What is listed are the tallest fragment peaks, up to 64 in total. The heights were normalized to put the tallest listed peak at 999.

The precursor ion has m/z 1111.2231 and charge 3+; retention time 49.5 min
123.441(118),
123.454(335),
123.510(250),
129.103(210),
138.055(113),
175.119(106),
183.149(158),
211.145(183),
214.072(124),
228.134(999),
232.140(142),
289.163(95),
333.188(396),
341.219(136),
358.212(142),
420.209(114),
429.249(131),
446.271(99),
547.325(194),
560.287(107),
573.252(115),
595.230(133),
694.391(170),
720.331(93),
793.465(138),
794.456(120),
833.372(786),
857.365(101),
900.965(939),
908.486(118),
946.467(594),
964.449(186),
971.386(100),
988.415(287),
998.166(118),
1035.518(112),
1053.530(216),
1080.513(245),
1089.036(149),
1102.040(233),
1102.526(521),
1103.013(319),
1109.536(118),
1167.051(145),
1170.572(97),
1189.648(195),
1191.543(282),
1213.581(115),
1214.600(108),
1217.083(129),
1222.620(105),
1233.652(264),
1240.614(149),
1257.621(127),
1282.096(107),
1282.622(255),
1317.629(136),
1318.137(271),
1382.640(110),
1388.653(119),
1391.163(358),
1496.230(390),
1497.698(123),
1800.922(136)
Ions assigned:
129.103 y1-H2O
228.134 b2
341.219 b3
358.212 int(PIF)
420.209 y4
429.249 int(PIFA)
833.372 y8
900.965 y16 2+
1035.518 y28 3+
1109.536 y20 2+
1167.051 y21 2+
1282.096 y23 2+
1317.629 y24 2+
1318.137 y24 2+ isotope
1382.640 y25-NH3 2+
1391.163 y25 2+
1496.230 y27 2+
1800.922 y16
Best hit: LNIPIFAMVDTNSDPRPIDYIIPSNDDASK, probability 90%
PTMs: none
Error: +1.0 ppm
Matched intensity: 39%
Bonds covered: 10 of 29
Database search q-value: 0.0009
Source protein: Small ribosomal subunit protein uS2 (rpsB, F0RC28)
Taxon: Cellulophaga lytica
Neutral mass: 3330.647 Da

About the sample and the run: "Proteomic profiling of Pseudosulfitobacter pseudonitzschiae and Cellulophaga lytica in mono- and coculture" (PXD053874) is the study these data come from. The study covers Cellulophaga lytica and Pseudosulfitobacter pseudonitzschiae. The sample: material: cells from agar colonies; medium: RMAR agar (1.2% agar). The peptides result from digestion with trypsin. Measured on Orbitrap Exploris 480 (HCD).